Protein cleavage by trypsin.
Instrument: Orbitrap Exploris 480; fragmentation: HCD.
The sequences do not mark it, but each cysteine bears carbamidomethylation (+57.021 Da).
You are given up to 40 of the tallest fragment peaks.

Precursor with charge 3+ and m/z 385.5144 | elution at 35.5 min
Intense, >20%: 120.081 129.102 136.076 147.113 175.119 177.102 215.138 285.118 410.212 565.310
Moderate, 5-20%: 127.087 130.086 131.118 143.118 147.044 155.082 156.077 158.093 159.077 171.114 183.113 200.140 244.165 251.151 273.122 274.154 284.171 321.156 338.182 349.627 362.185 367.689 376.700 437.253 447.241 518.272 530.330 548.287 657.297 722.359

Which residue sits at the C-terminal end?
Lysine (K)

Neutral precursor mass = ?
1153.521 Da = 3 × (m/z − 1.00728).

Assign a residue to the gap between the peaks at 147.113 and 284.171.
The spacing comes out at 137.058. That corresponds to histidine (H), residue mass 137.059.

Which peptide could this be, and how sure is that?
YGDPGFAYHK
Match confidence: 99%

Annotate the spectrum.
ion	m/z
imm F	120.081
y1-H2O	129.102
y1-NH3	130.086
imm Y	136.076
y1	147.113
y2	284.171
y7^2	410.212
y4	518.272
y6	722.359